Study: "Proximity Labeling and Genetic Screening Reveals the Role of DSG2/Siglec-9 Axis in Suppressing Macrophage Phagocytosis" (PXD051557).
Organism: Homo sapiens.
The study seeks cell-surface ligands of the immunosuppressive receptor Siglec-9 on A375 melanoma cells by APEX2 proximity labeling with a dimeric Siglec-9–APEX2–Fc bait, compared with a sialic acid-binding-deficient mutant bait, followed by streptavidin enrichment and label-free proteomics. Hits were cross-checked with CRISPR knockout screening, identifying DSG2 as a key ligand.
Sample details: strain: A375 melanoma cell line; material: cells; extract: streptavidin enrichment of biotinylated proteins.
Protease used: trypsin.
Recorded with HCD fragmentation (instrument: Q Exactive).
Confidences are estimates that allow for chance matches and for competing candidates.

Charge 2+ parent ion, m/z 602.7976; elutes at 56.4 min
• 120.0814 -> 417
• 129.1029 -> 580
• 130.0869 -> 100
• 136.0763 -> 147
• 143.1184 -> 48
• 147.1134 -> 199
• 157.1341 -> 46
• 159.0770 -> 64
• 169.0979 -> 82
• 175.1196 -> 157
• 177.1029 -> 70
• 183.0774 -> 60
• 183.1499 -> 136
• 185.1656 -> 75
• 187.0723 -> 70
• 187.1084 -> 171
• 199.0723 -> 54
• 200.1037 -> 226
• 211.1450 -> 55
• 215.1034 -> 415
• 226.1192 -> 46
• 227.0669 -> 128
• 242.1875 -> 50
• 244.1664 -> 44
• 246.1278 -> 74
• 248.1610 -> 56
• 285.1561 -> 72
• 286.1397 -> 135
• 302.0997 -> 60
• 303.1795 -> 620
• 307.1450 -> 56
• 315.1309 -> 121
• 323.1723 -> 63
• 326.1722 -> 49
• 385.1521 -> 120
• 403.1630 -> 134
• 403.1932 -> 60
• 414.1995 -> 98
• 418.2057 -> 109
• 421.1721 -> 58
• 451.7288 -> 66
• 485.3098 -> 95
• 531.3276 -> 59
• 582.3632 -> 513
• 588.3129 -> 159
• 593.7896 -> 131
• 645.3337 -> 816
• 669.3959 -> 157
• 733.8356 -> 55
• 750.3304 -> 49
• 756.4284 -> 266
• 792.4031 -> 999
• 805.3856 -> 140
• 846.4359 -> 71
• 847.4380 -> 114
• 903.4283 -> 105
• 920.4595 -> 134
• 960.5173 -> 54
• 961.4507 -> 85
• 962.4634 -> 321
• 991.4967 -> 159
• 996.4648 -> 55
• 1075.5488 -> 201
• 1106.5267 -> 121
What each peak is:
y1 +K: 147.1134
y4 +PQI: 485.3098
y5 +P: 582.3632
y6 +S: 669.3959
y7 +S: 756.4284
y9 +GF: 960.5173
y10 +N(+0.98): 1075.5488
b3 +EN(+0.98)G: 302.0997
y1-H2O: 129.1029
y1-NH3: 130.0869
y2-H2O: 242.1875
b2-H2O: 227.0669
precursor-H2O^2: 593.7896
int PPQ: 323.1723
immonium F: 120.0814
Call: EN(+0.98)GFSSPPQIK [confident, 99%]
Modifications: deamidation on N2 | Chemical formula: C53H81N13O19 | Mass error: +2.9 ppm | Matched intensity: 29% | Cleavages seen: 8 of 10 | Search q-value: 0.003 | Source protein: DNA topoisomerase 1 (TOP1, P11387) | Residues: 107-117 | Organism: Homo sapiens | Observed mass: 1203.581 Da